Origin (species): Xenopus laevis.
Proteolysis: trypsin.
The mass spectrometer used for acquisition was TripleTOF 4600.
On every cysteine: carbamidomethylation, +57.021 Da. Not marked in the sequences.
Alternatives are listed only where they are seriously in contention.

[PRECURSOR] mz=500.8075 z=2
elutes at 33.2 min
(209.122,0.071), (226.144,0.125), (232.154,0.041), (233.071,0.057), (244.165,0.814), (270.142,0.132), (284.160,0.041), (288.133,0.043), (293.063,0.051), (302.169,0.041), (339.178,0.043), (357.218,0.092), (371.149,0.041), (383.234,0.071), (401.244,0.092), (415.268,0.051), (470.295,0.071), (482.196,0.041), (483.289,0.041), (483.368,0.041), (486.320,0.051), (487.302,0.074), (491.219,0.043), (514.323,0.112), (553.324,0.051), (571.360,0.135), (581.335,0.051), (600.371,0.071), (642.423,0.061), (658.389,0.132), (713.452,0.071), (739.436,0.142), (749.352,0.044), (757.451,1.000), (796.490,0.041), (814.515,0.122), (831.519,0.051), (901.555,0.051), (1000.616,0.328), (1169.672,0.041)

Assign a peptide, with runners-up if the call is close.
  VSTLLKDPK [99%]

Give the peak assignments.
244.165	y2
600.371	y5
713.452	y6
814.515	y7
401.244	b4
514.323	b5
642.423	b6
757.451	b7
796.490	y7-H2O
270.142	b3-H2O
383.234	b4-H2O
739.436	b7-H2O
284.160	int. STL-H2O
302.169	int. STL
470.295	int. LLKD

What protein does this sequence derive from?
ATP synthase peripheral stalk subunit OSCP, mitochondrial (LOC446923, Q66KR0), residues 75 to 83; it is shared, with other genes numbering 1.

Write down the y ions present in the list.
y2, y5, y6 and y7.